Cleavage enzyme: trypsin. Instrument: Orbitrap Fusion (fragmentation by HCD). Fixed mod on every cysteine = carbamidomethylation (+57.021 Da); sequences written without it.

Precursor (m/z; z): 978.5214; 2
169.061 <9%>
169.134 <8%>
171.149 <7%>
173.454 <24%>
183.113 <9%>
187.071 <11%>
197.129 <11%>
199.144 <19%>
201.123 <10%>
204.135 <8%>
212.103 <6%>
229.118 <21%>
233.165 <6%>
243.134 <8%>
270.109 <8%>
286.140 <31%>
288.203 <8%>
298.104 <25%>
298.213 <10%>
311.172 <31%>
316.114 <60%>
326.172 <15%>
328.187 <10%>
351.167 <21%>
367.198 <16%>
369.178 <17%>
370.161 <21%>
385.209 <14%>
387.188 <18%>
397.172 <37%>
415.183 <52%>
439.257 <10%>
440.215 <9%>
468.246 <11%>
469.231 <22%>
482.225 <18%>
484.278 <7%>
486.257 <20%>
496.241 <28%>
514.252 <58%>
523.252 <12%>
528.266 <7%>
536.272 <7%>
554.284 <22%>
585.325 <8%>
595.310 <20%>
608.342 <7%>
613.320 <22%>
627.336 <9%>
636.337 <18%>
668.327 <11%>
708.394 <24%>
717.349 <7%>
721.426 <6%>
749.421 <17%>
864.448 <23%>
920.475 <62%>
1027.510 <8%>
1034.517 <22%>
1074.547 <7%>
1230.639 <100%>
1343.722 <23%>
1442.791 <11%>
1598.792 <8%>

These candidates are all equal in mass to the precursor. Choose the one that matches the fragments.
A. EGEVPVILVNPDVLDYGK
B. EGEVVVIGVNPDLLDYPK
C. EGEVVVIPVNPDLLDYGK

Selected: C, EGEVVVIPVNPDLLDYGK. Matched b and y ions by option: 7 for A, 9 for B and 15 for C.

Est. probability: 0.99
Assigned peaks: b2-18 = 169.061 | internal PV-28 = 169.134 | internal VV-28 = 171.149 | b2 = 187.071 | internal PV = 197.129 | internal VV = 199.144 | internal EV-28 = 201.123 | y2 = 204.135 | internal NP = 212.103 | internal EV = 229.118 | internal GEV = 286.140 | b3-18 = 298.104 | internal VVV = 298.213 | internal PVN = 311.172 | b3 = 316.114 | internal PDL = 326.172 | internal EVV = 328.187 | y3 = 367.198 | internal GEVV = 385.209 | a4 = 387.188 | b4-18 = 397.172 | b4 = 415.183 | internal PDLL = 439.257 | internal NPDL = 440.215 | y4 = 482.225 | a5 = 486.257 | b5-18 = 496.241 | b5 = 514.252 | internal PVNPD = 523.252 | internal PDLLD = 554.284 | a6 = 585.325 | y5 = 595.310 | b6 = 613.320 | internal PVNPDL = 636.337 | y6 = 708.394 | internal PDLLDY = 717.349 | y8 = 920.475 | y9 = 1034.517 | y11 = 1230.639 | y12 = 1343.722 | y13 = 1442.791